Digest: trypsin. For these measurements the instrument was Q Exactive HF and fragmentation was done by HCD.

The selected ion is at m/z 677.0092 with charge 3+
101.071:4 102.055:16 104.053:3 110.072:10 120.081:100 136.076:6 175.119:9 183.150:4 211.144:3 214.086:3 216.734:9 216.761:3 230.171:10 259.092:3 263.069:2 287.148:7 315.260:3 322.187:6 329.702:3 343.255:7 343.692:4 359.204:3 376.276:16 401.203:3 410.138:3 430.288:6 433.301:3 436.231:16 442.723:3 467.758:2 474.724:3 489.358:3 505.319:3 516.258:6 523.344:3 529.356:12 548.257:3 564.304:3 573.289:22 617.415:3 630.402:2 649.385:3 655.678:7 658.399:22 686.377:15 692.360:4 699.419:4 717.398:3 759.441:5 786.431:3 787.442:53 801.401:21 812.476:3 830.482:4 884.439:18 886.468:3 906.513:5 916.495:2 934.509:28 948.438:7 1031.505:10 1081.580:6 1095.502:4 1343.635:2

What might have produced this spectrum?
[TMT6plex]-LSVEEFFM[Oxidation]DLHNFR 0.99

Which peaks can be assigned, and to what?
imm(F) 120.081
b5 787.442
b6 934.509
y4 573.289
b4 658.399
y6 801.401
y7-CH4SO 884.439
y3 436.231
imm(E) 102.055
y5 686.377
b3 529.356
tag ion 230.171
imm(H) 110.072
y8-CH4SO 1031.505
y1 175.119
y7 948.438
y4++ 287.148
prec-CH4SO+++ 655.678
b1 343.255
y2 322.187
b7 1081.580
b2 430.288
y8-CH4SO++ 516.258
a6 906.513
a5 759.441
y8 1095.502
y5++ 343.692
int FM[Oxidation]D 410.138
y7-CH4SO++ 442.723
y8++ 548.257
imm(M) 104.053
int EE 259.092
y7++ 474.724
y6++ 401.203
a1 315.260
a4 630.402
b9 1343.635
int M[Oxidation]D 263.069
b6-H2O 916.495